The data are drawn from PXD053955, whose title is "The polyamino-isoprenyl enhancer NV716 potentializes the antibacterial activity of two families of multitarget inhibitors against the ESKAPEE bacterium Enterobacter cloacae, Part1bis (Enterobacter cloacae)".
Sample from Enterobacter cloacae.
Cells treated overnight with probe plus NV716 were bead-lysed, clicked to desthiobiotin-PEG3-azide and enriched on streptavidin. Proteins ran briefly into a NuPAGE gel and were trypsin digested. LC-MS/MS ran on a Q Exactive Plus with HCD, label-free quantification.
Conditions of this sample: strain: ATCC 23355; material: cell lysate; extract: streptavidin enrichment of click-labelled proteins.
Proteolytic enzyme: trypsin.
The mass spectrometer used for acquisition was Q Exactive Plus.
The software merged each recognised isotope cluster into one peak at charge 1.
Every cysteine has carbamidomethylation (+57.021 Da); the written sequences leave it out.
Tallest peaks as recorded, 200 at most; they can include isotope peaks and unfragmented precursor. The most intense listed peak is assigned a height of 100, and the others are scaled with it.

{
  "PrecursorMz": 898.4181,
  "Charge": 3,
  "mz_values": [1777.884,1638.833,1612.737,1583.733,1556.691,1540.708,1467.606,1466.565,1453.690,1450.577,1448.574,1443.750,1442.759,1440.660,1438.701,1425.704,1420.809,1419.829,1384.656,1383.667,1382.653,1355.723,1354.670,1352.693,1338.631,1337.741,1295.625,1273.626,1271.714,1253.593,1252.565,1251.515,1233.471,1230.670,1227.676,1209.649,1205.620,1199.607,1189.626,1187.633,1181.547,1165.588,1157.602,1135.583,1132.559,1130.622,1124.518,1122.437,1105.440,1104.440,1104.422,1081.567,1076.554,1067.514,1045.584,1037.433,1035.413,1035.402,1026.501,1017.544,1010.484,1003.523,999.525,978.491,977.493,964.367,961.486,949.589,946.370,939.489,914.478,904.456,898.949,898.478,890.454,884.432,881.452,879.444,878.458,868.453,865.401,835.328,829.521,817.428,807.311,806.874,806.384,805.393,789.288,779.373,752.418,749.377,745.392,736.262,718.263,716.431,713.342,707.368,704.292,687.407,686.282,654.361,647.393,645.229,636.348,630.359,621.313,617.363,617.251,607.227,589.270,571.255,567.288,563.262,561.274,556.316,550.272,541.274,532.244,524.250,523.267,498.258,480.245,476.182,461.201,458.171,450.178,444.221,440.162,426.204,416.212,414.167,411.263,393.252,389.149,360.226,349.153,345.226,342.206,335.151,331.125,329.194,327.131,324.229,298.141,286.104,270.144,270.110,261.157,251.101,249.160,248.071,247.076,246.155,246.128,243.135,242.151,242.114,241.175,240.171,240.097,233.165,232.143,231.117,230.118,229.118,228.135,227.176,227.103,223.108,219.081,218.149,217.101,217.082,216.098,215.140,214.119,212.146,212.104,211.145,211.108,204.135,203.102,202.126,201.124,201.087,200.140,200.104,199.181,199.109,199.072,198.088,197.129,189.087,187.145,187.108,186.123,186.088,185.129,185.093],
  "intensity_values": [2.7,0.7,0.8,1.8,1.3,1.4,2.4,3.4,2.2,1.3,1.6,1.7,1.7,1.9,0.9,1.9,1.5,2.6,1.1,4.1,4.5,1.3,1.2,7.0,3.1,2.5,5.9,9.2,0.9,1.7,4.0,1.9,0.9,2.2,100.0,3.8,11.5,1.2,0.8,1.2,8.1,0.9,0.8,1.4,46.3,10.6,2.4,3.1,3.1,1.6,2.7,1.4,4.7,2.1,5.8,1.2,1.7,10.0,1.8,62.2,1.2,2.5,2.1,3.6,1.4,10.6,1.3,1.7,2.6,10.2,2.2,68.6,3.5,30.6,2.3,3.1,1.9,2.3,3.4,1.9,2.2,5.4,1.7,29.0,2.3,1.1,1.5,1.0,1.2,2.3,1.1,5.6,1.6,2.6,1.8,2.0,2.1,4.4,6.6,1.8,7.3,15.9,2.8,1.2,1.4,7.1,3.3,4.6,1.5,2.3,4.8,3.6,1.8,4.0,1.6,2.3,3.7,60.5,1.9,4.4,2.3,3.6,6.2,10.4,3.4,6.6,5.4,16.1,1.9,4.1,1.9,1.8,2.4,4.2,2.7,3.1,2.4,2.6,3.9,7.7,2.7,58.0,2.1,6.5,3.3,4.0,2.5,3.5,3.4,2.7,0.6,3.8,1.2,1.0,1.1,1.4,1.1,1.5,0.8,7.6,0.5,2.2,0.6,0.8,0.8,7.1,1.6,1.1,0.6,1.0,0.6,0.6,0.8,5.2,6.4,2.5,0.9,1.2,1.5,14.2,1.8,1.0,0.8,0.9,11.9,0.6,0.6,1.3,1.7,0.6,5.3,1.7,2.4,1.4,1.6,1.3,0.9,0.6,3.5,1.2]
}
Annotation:
  329.19 y3 +GPR
  444.22 y4 +N[Deamidated]
  541.27 y5 +P
  654.36 y6 +L
  817.43 y7 +Y
  904.46 y8 +S
  1017.54 y9 +L
  1130.62 y10 +I
  1227.68 y11 +P
  1355.72 y12 +Q
  1442.76 y13 +S
  229.12 b2 +EV
  476.18 b4 +SC
  589.27 b5 +I
  704.29 b6 +D
  835.33 b7 +M
  964.37 b8 +E
  1035.40 b9 +A
  1122.44 b10 +S
  1466.57 b13 +ESQ
  524.25 y5-NH3
  999.53 y9-H2O
  1209.65 y11-H2O
  1337.74 y12-H2O
  211.11 b2-H2O
  298.14 b3-H2O
  458.17 b4-H2O
  571.26 b5-H2O
  686.28 b6-H2O
  946.37 b8-H2O
  1104.42 b10-H2O
  1233.47 b11-H2O
  1448.57 b13-H2O
  201.12 a2
  561.27 a5
  187.11 VS internal
  189.09 SE-CO internal
  198.09 SQ-H2O internal
  199.07 SE-H2O internal
  199.18 IL-CO internal
  201.09 EA internal
  211.15 PI internal
  216.10 SQ internal
  217.08 SE internal
  219.08 DM-CO internal
  223.11 SY-CO internal
  227.18 IL internal
  247.08 DM internal
  248.07 SC internal
  251.10 SY internal
  270.11 PN[Deamidated]G internal
  324.23 PIL internal
  389.15 CID internal
  411.26 PILS internal
  687.41 PILSYL internal
  202.13 a2 isotope
  212.15 PI internal isotope
  217.10 SQ internal isotope
  1443.75 y13 isotope
Rank 1: EVSCIDMEASESQPILSYLPN[Deamidated]GPR, probability 0.99
Molecular formula: C114H181N29O42S2; Theoretical neutral mass: 2692.2360 Da; Precursor mass error: -1.3 ppm; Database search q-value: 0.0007; Species: Enterobacter cloacae; Measured neutral mass: 2692.232 Da; Order not fixed by the main ion series: E1-V2, S3-C4, G22-R24